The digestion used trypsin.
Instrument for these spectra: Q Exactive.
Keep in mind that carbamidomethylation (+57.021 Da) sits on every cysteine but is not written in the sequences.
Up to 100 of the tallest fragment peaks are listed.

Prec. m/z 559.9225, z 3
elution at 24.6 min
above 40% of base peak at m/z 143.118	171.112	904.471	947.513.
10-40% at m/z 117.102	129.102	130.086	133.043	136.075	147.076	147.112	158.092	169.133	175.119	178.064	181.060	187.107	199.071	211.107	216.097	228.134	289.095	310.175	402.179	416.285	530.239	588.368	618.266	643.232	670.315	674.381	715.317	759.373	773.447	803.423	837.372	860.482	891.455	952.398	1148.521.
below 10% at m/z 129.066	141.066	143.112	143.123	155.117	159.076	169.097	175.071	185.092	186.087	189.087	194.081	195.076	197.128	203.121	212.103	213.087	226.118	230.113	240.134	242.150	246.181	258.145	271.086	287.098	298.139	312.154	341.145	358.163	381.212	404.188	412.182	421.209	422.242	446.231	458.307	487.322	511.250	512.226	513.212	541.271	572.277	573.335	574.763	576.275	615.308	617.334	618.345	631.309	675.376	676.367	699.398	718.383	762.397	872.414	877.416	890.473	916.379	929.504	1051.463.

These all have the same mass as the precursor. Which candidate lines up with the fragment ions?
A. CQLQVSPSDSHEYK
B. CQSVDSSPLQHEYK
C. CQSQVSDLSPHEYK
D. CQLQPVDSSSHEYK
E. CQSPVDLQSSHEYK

Best fit: D
A count of matched b and y ions gives 9 for A, 5 for B, 5 for C, 11 for D and 5 for E.

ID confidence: high, 99%
Ion assignments:
* 129.10 = y1-H2O+
* 130.09 = y1-NH3+
* 133.04 = a1+
* 136.08 = immonium Y
* 147.08 = y2-NH3++
* 147.11 = y1+
* 211.11 = y3-H2O++
* 271.09 = b2-H2O+
* 289.10 = b2+
* 310.18 = y2+
* 312.15 = PVD internal
* 402.18 = b3+
* 421.21 = y3-H2O+
* 512.23 = b4-H2O+
* 513.21 = b4-NH3+
* 530.24 = b4+
* 574.76 = y10++
* 576.28 = y4+
* 837.37 = y7+
* 952.40 = y8+
* 1051.46 = y9+
* 1148.52 = y10+
Probable co-eluting peptide: AVSSGQTAGLVK, 2+, precursor 559.31. Ions: b2+ 171.11, y2+ 246.18, b3+ 258.15, y4+ 416.29, y5+ 487.32, y6+ 588.37, y8+ 773.45, y9+ 860.48, y10+ 947.51